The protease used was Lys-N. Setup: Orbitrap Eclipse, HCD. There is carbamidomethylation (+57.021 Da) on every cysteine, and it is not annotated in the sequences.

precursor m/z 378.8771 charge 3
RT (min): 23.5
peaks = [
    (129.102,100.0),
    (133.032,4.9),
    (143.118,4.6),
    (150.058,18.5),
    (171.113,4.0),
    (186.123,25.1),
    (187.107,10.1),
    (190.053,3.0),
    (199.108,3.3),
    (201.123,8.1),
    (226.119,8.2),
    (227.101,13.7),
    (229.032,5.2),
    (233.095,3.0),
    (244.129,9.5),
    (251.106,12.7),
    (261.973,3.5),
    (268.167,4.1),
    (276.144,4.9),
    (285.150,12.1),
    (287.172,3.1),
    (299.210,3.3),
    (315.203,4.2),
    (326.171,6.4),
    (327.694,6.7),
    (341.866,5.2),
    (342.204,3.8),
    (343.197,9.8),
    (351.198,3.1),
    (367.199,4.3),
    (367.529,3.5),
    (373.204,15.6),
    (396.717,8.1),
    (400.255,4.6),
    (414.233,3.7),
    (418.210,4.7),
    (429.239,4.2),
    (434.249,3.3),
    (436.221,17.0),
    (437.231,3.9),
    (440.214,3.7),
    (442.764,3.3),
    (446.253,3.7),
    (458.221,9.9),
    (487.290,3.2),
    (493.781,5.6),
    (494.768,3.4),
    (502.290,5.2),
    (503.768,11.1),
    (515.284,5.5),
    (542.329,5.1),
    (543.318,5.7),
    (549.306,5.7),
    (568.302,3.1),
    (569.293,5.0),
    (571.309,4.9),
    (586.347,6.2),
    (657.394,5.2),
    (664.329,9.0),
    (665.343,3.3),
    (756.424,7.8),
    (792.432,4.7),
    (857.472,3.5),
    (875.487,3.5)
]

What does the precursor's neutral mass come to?
In daltons, 1133.609, from (m/z − 1.00728) × 3.

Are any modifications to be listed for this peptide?
Negative.

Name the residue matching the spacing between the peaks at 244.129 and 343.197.
A gap of 99.068 fits valine (V), residue mass 99.068.

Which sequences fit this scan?
KDVKDLGKTM, probability 0.99

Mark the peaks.
150.058 y1; 251.106 y2; 436.221 y4; 549.306 y5; 664.329 y6; 792.432 y7; 396.717 y7²⁺; 446.253 y8²⁺; 503.768 y9²⁺; 244.129 b2; 343.197 b3; 756.424 b7; 442.764 b8²⁺; 233.095 y2-H2O; 418.210 y4-H2O; 226.119 b2-H2O; 227.101 b2-NH3; 326.171 b3-NH3; 568.302 b5-H2O; 569.293 b5-NH3; 285.150 b5-NH3²⁺; 434.249 b8-NH3²⁺; 315.203 a3; 373.204 parent-NH3³⁺; 143.118 int. LG-CO; 171.113 int. LG; 186.123 int. GK; 287.172 int. GKT; 299.210 int. LGK; 400.255 int. LGKT; 414.233 int. KDLG; 458.221 int. DVKD

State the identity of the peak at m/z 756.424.
The annotation at m/z 756.424 is b7, which stands for the first 7 residues (KDVKDLG), charge 1+.